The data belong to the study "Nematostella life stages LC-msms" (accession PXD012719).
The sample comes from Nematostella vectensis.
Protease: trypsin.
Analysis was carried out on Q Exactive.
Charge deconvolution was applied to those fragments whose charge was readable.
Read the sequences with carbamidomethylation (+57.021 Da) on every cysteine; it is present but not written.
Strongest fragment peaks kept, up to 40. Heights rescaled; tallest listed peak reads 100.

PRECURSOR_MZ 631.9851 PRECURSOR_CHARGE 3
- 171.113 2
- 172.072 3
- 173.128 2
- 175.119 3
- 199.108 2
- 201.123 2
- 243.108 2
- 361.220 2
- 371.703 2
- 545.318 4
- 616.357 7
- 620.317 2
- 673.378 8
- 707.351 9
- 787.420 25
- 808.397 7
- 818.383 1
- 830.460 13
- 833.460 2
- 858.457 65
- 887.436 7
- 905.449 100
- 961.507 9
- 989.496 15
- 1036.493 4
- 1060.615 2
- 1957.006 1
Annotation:
mz,ion
175.12,y(1)
361.22,y(3)
620.32,y(5)
707.35,y(6)
808.40,y(7)
905.45,y(8)
1036.49,y(9)
545.32,b(5)
616.36,b(6)
673.38,b(7)
787.42,b(8)
858.46,b(9)
989.50,b(10)
887.44,y(8)-H2O
830.46,a(9)
961.51,a(10)
171.11,int LG
172.07,int GN
199.11,int PT
243.11,int AGN
Candidates:
#1 RFLGAAGNAMPTSCVSVR, 0.99
Modified residues: only the fixed ones; Bonds covered: 11 of 17; From protein: UMOD/GP2/OIT3-like D8C domain-containing protein (NEMVEDRAFT_v1g239786, A7RPI5); Position in protein: 473-490; Protein's organism: Nematostella vectensis; Order not shown by the fragments: R1-A5, C14-V15, S16-V17